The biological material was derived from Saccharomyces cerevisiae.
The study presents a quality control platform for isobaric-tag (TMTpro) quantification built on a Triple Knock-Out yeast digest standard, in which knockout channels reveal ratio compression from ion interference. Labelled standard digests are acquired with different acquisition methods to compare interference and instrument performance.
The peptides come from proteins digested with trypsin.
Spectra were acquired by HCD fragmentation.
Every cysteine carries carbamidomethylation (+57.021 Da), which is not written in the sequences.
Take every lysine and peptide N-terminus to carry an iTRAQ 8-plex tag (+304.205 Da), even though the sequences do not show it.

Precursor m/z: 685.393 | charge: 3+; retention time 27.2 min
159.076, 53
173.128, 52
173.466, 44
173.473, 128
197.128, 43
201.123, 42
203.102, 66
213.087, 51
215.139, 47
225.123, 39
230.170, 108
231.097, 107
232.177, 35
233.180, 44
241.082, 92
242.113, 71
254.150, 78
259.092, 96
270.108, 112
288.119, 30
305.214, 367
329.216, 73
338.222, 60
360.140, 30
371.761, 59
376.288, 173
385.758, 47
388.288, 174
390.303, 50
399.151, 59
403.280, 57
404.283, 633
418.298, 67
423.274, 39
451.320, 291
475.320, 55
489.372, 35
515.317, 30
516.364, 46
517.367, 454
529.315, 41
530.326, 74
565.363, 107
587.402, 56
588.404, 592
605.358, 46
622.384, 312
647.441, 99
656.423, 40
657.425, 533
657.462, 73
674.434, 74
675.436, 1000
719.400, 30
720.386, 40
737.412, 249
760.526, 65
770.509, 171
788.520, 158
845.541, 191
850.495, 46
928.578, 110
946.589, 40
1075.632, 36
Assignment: VIASIGTEELDGNK
Certainty: 0.99
Calculated mass: 2053.1517 Da | Share of listed intensity explained: 78% | Bonds covered: 13 of 13 | Precursor neutral mass: 2053.157 Da | Residues whose order the peaks leave open: none
Annotated peaks: 675.436 (b4), 404.283 (b1), 588.404 (b3), 657.425 (b4-H2O), 517.367 (b2), 305.214 (cleaved tag), 622.384 (y3), 451.320 (y1), 737.412 (y4), 845.541 (b6), 376.288 (a1), 770.509 (b5-H2O), 788.520 (b5), 270.108 (int. GTE-H2O), 928.578 (b7-H2O), 565.363 (y2), 231.097 (int. TE), 647.441 (a4), 259.092 (int. EE), 241.082 (int. EE-H2O), 203.102 (int. TE-CO), 760.526 (a5), 159.076 (int. AS), 173.128 (int. SI-CO), 213.087 (int. TE-H2O), 850.495 (y5), 605.358 (y3-NH3), 201.123 (int. SI), 720.386 (y4-NH3), 946.589 (b7), 1075.632 (b8), 489.372 (a2), 288.119 (int. GTE), 719.400 (y4-H2O), 360.140 (int. TEE)